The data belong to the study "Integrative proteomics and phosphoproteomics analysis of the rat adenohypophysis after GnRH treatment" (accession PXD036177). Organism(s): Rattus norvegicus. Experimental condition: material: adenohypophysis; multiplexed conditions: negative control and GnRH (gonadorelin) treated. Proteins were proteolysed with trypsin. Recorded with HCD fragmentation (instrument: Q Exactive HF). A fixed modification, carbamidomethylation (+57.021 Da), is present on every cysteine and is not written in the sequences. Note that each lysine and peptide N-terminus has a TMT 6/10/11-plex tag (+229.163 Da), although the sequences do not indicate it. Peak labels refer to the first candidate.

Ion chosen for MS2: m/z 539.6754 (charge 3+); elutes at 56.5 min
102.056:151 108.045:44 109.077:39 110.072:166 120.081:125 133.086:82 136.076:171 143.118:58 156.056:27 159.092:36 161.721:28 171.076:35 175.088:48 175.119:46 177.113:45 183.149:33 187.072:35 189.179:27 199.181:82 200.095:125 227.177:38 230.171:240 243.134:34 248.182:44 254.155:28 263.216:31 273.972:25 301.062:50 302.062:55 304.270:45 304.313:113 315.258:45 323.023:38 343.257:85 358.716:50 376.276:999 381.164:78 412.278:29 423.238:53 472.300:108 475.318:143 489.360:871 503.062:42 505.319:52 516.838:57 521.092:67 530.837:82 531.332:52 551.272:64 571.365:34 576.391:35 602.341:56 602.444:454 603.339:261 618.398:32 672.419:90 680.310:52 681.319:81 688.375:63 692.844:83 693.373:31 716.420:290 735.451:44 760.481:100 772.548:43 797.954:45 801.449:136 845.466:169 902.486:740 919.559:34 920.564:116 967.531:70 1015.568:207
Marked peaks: y1 376.28; y2 489.36; y3 602.44; y5 772.55; b1 343.26; b2 472.30; b3 603.34; b4 716.42; b5 845.47; b6 902.49; b7 1015.57; a1 315.26; internal EG 187.07; internal IL-28 199.18; internal IL 227.18; internal LE 243.13; E immonium 102.06; whole tag 230.17
ID: LEMLEGILLK [firm, 99%]
Calculated monoisotopic mass: 1615.9988 Da
Explained intensity: 59%
Measured neutral mass: 1616.004 Da